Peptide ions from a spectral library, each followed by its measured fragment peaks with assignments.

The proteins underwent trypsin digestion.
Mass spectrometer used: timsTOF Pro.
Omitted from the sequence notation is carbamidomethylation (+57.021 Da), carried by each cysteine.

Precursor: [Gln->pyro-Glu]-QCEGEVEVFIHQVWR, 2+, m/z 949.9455
361.196 25 y2
410.204 12
415.184 11
458.131 18 b4
547.215 11
587.174 65 b5
588.318 22 y4
686.237 59 b6
686.258 17
695.837 10
721.382 13 y11++
725.383 60 y5
740.888 12 y12-H2O++
750.388 13
814.919 10
815.293 34 b7
838.463 18 y6
941.929 39
985.531 73 y7
1213.644 77 y9
1214.680 10
1898.879 999 p
Confidence: 0.99

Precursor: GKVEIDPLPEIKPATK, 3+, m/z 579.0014
267.178 29 b3-H2O
270.143 31 PAT internal
285.188 33 b3
286.138 30
342.209 30
360.136 34
370.194 34 b7++
380.180 41
386.206 34
398.239 145 y4-H2O
414.234 29 b4
415.235 34
415.248 41
416.246 263 y4
424.256 59
434.265 50
439.251 71 IDPL internal
443.267 110
468.286 85
494.221 37
501.267 28
503.992 32
511.285 39
511.320 33
517.853 49
522.301 44
527.317 105 b5
534.081 32
544.343 85 y5
547.329 32 y10++
586.326 35
605.346 63
614.343 31 a6
622.345 37
624.335 85 b6-H2O
637.368 36
640.321 30
642.341 508 b6
647.338 31
657.429 35 y6
661.386 50 y12++
668.266 34
668.363 28
682.308 65
711.406 41
721.377 37 b7-H2O
726.410 47
737.410 81
739.390 108 b7
748.375 35
749.458 32
753.406 38
775.944 87
786.464 63 y7
802.304 34
846.497 41
852.479 33 b8
853.487 53
865.507 59 y8-H2O
883.521 999 y8
884.569 28
996.612 51 y9
1078.578 54 b10
1093.644 28 y10
Confidence: 0.99

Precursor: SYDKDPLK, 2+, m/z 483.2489
100.763 95
136.510 163
223.107 447 a2
224.106 279
257.107 109
265.077 91
267.106 92
270.095 103
308.162 103
311.097 103
338.683 110
341.144 151
357.247 999 y3
359.159 94
372.182 134
380.159 165
384.187 116
401.665 100
418.161 110
439.730 101 y7++
453.660 95
454.269 113 y4-H2O
456.208 130 DKDP internal
458.255 124
460.245 100
463.226 94
464.246 151
469.204 127
470.239 97
472.280 267 y4
475.196 134
504.205 292
511.296 118
522.216 271 YDKD internal
526.299 100
572.210 106
575.297 485
590.284 92
591.240 294 b5-H2O
600.372 167 y5
609.244 382 b5
613.335 92
639.295 203
639.352 656
659.331 218
661.304 164
677.364 148
678.321 191
685.324 242
697.368 164
698.350 95
703.351 887
706.308 151 b6
715.396 987 y6
741.261 222
759.402 110
767.346 410
777.447 183
778.426 415
790.357 106
801.386 122 b7-H2O
802.422 248
878.455 151 y7
963.540 294
Confidence: 0.98

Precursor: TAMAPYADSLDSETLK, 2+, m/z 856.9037
259.108 14
286.121 11 b3-H2O
304.133 99 b3
304.145 12
347.170 21
361.244 24 y3
375.167 116 b4
401.183 11
423.229 11
447.183 44 PYAD internal
493.215 12
504.240 13 y9++
506.233 14
518.228 17
528.226 14
577.313 55 y5
618.283 10
635.281 31 b6
669.852 17
670.362 11
677.325 11
689.307 20
692.352 11 y6
721.306 14
762.327 47
762.854 17
805.430 24 y7
847.324 32
847.418 53
847.899 21 p-H2O++
849.886 14
859.375 11
869.413 12
892.459 77 y8
980.399 13
997.405 14
1007.484 81 y9
1078.523 120 y10
1079.459 20
1080.456 29
1175.530 10
1241.583 42 y11
1320.630 60 y12-H2O
1338.638 999 y12
1338.705 17
1338.885 11
1409.677 234 y13
1409.683 12
1540.717 50 y14
1712.652 28
1712.809 153 p
Confidence: 0.99